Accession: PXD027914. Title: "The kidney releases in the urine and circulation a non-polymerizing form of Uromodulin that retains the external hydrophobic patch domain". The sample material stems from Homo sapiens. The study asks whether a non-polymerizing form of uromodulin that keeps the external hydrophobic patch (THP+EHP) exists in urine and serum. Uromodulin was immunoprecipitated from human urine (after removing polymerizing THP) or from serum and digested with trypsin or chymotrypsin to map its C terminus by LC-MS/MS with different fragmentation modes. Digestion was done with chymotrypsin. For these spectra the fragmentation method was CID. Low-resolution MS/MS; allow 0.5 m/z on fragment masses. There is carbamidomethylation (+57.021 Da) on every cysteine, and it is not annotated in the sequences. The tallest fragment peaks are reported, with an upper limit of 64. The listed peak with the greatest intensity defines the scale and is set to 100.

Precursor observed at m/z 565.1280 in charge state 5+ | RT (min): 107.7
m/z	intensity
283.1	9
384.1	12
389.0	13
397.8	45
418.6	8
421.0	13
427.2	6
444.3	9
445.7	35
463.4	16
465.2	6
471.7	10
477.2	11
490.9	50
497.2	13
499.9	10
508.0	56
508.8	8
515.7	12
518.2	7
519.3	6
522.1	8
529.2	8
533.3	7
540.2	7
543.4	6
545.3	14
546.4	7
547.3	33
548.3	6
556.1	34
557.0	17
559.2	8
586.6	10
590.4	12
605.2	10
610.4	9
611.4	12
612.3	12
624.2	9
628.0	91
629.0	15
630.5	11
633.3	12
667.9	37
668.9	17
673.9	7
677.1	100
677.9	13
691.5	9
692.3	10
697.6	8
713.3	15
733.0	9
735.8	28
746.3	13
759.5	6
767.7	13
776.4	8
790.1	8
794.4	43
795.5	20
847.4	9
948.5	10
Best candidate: RLPPLRKGEVLPLPEANFPSFPLPH - strong
Elemental formula: C134H209N35O32
Calculated monoisotopic mass: 2820.5803 Da
Error: +8.3 ppm
Explained intensity: 38%
Bonds covered: 6 of 24
Protein match: Histidine-rich glycoprotein (HRG, P04196)
Observed mass: 2820.604 Da
Specificity: one end was not made by the enzyme
Assignments:
283.1	9	?
384.1	12	?
389.0	13	?
397.8	45	y7^2
418.6	8	?
421.0	13	?
427.2	6	?
444.3	9	?
445.7	35	?
463.4	16	y4
465.2	6	?
471.7	10	?
477.2	11	?
490.9	50	b13^3
497.2	13	?
499.9	10	?
508.0	56	?
508.8	8	?
515.7	12	?
518.2	7	?
519.3	6	?
522.1	8	?
529.2	8	?
533.3	7	?
540.2	7	?
543.4	6	?
545.3	14	?
546.4	7	?
547.3	33	?
548.3	6	?
556.1	34	?
557.0	17	?
559.2	8	?
586.6	10	?
590.4	12	?
605.2	10	?
610.4	9	y5
611.4	12	?
612.3	12	?
624.2	9	?
628.0	91	b17^3
629.0	15	?
630.5	11	b11^2
633.3	12	?
667.9	37	?
668.9	17	?
673.9	7	?
677.1	100	y12^2
677.9	13	?
691.5	9	?
692.3	10	?
697.6	8	?
713.3	15	?
733.0	9	?
735.8	28	b13^2
746.3	13	?
759.5	6	?
767.7	13	?
776.4	8	y7-18
790.1	8	?
794.4	43	y7
795.5	20	y7+i
847.4	9	?
948.5	10	?